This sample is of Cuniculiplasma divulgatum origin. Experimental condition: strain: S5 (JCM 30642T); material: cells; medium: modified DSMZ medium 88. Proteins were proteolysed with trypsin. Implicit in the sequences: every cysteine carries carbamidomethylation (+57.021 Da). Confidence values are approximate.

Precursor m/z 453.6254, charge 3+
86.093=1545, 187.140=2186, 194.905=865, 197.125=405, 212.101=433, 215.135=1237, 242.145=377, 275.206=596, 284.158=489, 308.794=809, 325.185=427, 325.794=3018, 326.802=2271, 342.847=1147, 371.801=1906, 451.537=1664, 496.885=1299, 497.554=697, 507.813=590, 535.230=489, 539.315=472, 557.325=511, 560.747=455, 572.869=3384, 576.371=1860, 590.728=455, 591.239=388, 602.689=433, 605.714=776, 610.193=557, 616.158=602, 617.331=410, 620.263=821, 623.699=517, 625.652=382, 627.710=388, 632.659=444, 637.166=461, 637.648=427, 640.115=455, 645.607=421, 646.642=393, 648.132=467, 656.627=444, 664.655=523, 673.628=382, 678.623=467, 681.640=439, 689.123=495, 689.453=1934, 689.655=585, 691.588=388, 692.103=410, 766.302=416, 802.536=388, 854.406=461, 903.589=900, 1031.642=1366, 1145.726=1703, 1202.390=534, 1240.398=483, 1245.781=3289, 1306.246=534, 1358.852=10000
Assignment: LTIQTIISTLKK, probability 99%
Monoisotopic mass: 1357.8545 Da; Error: -0.1 ppm; Protein: TATA-box-binding protein (tbp, A0A1N5TCU6); Protein positions: 76-87; Species: Cuniculiplasma divulgatum; Residues whose order the peaks leave open: S8-L10
Fragment matches:
86.093=1545 [unassigned], 187.140=2186 [unassigned], 194.905=865 [unassigned], 197.125=405 [b2-H2O], 212.101=433 [unassigned], 215.135=1237 [b2], 242.145=377 [unassigned], 275.206=596 [y2], 284.158=489 [unassigned], 308.794=809 [unassigned], 325.185=427 [unassigned], 325.794=3018 [unassigned], 326.802=2271 [unassigned], 342.847=1147 [unassigned], 371.801=1906 [unassigned], 451.537=1664 [unassigned], 496.885=1299 [unassigned], 497.554=697 [unassigned], 507.813=590 [y9-NH3^2], 535.230=489 [unassigned], 539.315=472 [b5-H2O], 557.325=511 [b5], 560.747=455 [unassigned], 572.869=3384 [y10^2], 576.371=1860 [y5], 590.728=455 [unassigned], 591.239=388 [unassigned], 602.689=433 [unassigned], 605.714=776 [unassigned], 610.193=557 [unassigned], 616.158=602 [unassigned], 617.331=410 [unassigned], 620.263=821 [unassigned], 623.699=517 [unassigned], 625.652=382 [unassigned], 627.710=388 [unassigned], 632.659=444 [unassigned], 637.166=461 [unassigned], 637.648=427 [unassigned], 640.115=455 [unassigned], 645.607=421 [unassigned], 646.642=393 [unassigned], 648.132=467 [unassigned], 656.627=444 [unassigned], 664.655=523 [unassigned], 673.628=382 [unassigned], 678.623=467 [unassigned], 681.640=439 [unassigned], 689.123=495 [unassigned], 689.453=1934 [y6], 689.655=585 [unassigned], 691.588=388 [unassigned], 692.103=410 [unassigned], 766.302=416 [unassigned], 802.536=388 [y7], 854.406=461 [unassigned], 903.589=900 [y8], 1031.642=1366 [y9], 1145.726=1703 [unassigned], 1202.390=534 [unassigned], 1240.398=483 [unassigned], 1245.781=3289 [y11], 1306.246=534 [unassigned], 1358.852=10000 [precursor]